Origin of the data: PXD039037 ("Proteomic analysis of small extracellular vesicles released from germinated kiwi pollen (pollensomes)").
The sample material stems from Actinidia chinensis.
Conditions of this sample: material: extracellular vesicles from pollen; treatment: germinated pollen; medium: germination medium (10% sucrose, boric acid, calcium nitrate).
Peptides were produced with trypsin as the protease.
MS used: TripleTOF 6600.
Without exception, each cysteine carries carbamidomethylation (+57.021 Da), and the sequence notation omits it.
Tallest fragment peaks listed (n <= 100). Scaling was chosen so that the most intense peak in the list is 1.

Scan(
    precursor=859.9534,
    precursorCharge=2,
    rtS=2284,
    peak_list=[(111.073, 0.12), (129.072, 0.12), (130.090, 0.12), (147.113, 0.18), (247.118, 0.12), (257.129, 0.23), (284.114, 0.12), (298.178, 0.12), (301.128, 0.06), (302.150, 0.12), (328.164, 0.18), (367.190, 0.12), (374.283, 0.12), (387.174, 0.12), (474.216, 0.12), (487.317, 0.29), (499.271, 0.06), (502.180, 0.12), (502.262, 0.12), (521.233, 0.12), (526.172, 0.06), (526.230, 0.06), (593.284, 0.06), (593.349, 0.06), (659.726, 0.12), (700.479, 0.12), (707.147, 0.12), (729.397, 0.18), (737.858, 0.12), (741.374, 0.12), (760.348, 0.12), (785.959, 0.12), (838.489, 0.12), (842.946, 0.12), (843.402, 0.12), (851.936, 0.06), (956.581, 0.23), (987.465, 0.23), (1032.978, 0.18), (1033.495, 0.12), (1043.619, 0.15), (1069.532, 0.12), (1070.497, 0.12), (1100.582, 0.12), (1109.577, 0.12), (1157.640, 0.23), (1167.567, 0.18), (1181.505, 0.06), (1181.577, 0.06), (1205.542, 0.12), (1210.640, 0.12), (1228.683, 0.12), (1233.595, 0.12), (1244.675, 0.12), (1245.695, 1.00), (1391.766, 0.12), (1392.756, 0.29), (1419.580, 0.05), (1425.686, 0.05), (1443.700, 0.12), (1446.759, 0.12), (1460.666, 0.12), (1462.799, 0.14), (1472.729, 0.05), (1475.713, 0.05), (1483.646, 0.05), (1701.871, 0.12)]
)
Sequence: GAQAFSNSEQLVNLLK
Estimated probability: 0.99
Modifications: none
Monoisotopic mass: 1717.8999 Da
Precursor mass error: -4.4 ppm
Matched intensity: 21%
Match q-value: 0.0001
Protein: Protein DJ-1 B like (CEY00_Acc19129, A0A2R6QCK7)
Organism: Actinidia chinensis
Residues the ladder does not order: G1-Q3, E9-V12, N13-L15
Peak identities: y1 = 147.11, y4 = 487.32, y8 = 956.58, y9 = 1043.62, y10 = 1157.64, y11 = 1244.68, y12 = 1391.77, y13 = 1462.80, b3 = 257.13, b4 = 328.16